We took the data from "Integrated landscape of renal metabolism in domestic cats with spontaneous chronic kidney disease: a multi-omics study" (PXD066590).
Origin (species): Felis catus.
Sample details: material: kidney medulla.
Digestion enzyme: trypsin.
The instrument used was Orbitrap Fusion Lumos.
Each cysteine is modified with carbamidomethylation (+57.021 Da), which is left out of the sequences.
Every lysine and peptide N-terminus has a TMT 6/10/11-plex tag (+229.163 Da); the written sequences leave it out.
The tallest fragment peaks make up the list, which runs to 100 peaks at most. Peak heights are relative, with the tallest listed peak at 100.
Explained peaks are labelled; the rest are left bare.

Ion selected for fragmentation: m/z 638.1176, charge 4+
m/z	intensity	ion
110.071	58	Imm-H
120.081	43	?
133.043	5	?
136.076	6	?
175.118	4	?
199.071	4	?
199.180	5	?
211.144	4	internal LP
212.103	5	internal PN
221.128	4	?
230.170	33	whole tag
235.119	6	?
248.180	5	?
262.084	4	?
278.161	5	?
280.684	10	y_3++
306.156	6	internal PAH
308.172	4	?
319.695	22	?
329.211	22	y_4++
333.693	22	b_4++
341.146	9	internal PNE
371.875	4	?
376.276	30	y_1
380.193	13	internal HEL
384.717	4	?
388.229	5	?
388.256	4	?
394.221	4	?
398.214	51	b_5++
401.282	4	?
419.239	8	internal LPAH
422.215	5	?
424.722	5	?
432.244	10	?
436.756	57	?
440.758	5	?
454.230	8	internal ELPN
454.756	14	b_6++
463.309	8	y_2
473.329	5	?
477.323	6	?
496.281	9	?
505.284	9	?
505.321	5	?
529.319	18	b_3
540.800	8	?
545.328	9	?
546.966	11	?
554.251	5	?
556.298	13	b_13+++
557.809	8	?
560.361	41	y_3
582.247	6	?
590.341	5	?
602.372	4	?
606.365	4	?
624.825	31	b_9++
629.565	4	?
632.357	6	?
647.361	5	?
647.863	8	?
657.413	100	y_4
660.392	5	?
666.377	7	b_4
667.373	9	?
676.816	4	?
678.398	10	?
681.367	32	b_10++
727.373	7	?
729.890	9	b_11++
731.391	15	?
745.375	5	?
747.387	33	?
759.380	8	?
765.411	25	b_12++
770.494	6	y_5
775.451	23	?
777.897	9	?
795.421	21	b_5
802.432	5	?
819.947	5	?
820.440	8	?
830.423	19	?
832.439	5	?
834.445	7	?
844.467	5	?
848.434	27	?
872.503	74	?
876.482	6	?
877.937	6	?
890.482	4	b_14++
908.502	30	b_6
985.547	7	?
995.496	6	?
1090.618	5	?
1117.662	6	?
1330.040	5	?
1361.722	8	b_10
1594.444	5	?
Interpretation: LEGHELPNELPAHLLPPSK
Assignment confidence: 99%
Competing matches: none
PTMs: only the fixed ones
Chemical formula: C111[13C]8H191N27[15N]2O32
Calculated monoisotopic mass: 2548.4419 Da
Precursor error: -0.2 ppm
Protein match: EH domain containing 3 (EHD3, A0ABI7WSP7)
Location: 512-530
Species: Felis catus
Neutral mass: 2548.441 Da
Residues the ladder does not order: L1-G3, P7-E9